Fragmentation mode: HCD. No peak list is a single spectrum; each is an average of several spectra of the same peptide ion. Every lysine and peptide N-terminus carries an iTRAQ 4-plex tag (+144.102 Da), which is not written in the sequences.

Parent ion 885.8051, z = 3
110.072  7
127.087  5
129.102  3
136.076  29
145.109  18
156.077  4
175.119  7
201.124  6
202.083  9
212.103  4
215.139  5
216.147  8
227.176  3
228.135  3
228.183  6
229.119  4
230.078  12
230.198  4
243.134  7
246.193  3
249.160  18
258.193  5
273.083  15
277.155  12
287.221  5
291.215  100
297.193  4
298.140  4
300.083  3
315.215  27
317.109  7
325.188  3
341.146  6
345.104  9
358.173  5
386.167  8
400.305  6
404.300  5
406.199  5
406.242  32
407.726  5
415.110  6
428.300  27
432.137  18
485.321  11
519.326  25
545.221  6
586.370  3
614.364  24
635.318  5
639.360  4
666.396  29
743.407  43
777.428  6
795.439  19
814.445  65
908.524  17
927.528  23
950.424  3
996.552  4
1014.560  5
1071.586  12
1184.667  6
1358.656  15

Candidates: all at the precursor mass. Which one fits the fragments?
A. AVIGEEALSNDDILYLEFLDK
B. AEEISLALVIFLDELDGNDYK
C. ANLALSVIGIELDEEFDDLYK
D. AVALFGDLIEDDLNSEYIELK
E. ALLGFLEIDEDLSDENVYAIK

Selected: A, AVIGEEALSNDDILYLEFLDK.

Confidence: very high, 99%
Annotated peaks: 136.076 imm. Y | 145.109 intact tag | 201.124 internal-LS | 202.083 internal-SN | 215.139 internal-LE-28 | 216.147 b1 | 227.176 internal-IL | 229.119 internal-DI | 230.078 internal-ND | 243.134 internal-LE | 249.160 internal-LY-28 | 277.155 internal-LY | 287.221 a2 | 291.215 y1 | 315.215 b2 | 317.109 internal-SND | 325.188 y4-17(2+) | 345.104 internal-NDD | 400.305 a3 | 406.199 internal-YLE | 406.242 y2 | 428.300 b3 | 432.137 internal-SNDD | 485.321 b4 | 519.326 y3 | 586.370 a5 | 614.364 b5 | 666.396 y4 | 743.407 b6 | 777.428 y5-18 | 795.439 y5 | 814.445 b7 | 908.524 y6 | 927.528 b8 | 996.552 b9-18 | 1014.560 b9 | 1071.586 y7 | 1184.667 y8 | 1358.656 b12